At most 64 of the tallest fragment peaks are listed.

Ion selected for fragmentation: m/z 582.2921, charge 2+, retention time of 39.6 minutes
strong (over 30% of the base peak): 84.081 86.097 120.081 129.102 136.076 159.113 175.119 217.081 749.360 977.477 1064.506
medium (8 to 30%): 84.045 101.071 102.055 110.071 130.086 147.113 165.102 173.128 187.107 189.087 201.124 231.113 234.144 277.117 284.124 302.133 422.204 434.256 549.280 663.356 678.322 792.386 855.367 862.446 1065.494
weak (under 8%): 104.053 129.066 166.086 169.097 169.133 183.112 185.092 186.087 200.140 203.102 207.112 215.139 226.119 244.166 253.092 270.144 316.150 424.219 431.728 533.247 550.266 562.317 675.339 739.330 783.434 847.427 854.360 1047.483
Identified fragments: 175.119 -> y1 +R, 434.256 -> y3 +MK, 549.280 -> y4 +D, 678.322 -> y5 +E, 749.360 -> y6 +A, 862.446 -> y7 +L, 431.728 -> y7^2, 977.477 -> y8 +D, 1064.506 -> y9 +S, 187.107 -> b2 +VS, 302.133 -> b3 +D, 1047.483 -> y9-NH3, 169.097 -> b2-H2O, 284.124 -> b3-H2O, 159.113 -> a2, 316.150 -> SDL internal, 84.045 -> imm(E-H2O), 84.081 -> imm(K-NH3), 86.097 -> imm(L/I), 102.055 -> imm(E), 104.053 -> imm(M)
Top hit: VSDLAEDMKR - 99%
Modified residues: none
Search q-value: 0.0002
Taxon: Mytilus edulis
Order not shown by the fragments: M8-K9

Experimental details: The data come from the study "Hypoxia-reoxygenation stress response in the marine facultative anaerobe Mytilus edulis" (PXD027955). Sample source (organism): Mytilus edulis. Sample conditions: material: digestive gland mitochondria; extract: phosphoprotein enrichment; treatment: hypoxia-reoxygenation (10 min anoxia, 15 min reoxygenation). Digestion enzyme: trypsin. The experiment used Q Exactive as its mass spectrometer.